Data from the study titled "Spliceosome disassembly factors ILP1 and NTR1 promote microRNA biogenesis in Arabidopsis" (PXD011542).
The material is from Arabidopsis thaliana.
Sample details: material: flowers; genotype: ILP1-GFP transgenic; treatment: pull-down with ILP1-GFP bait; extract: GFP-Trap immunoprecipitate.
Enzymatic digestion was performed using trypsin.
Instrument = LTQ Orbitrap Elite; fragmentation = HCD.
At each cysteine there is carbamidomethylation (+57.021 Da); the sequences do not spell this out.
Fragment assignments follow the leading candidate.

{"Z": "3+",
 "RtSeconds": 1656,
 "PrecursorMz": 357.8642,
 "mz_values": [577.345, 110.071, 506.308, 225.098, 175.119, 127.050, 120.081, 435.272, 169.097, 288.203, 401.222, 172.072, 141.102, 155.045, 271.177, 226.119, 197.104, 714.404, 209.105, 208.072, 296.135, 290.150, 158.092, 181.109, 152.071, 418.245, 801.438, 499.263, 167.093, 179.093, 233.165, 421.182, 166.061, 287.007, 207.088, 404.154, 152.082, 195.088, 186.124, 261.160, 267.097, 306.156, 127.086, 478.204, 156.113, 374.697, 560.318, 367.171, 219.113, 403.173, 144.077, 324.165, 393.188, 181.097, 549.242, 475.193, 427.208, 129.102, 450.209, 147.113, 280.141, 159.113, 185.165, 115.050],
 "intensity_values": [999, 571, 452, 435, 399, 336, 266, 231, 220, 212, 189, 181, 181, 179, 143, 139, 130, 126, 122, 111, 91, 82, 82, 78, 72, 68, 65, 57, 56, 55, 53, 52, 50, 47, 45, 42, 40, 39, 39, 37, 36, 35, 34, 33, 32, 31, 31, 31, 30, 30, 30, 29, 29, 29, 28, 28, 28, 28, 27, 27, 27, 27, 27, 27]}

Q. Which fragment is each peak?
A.
| m/z | ion |
|---|---|
| 175.12 | y1 +R |
| 288.20 | y2 +L |
| 435.27 | y3 +F |
| 506.31 | y4 +A |
| 577.35 | y5 +A |
| 714.40 | y6 +H |
| 801.44 | y7 +S |
| 401.22 | y7++ |
| 172.07 | b2 +GN |
| 158.09 | y1-NH3 |
| 271.18 | y2-NH3 |
| 418.25 | y3-NH3 |
| 560.32 | y5-NH3 |
| 499.26 | y9-NH3++ |
| 155.05 | b2-NH3 |
| 478.20 | b5-NH3 |
| 549.24 | b6-NH3 |
| 144.08 | a2 |
| 181.11 | int. HA-CO |
| 197.10 | int. SH-CO |
| 207.09 | int. SH-H2O |
| 209.11 | int. HA |
| 219.11 | int. AF |
| 225.10 | int. SH |
| 233.17 | int. FL-CO |
| 261.16 | int. FL |
| 280.14 | int. HAA |
| 290.15 | int. AAF |
| 296.14 | int. SHA |
| 306.16 | int. VSH-H2O |
| 324.17 | int. VSH |
| 367.17 | int. SHAA |
| 427.21 | int. HAAF |
| 110.07 | immonium H |
| 120.08 | immonium F |

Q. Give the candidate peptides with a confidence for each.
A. GNVSHAAFLR (prob. 90%)

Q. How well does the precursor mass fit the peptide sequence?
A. Calculated m/z: 357.8613; error: +8.1 ppm.

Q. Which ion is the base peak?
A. The ion y5 gives the peak at m/z 577.345; it corresponds to the last 5 residues (AAFLR), charge 1+.

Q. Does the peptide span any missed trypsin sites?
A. No missed sites.

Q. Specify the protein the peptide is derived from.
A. Endoribonuclease Dicer homolog 1 (DCL1, Q9SP32), residues 778 to 787 (shared; other genes: 2).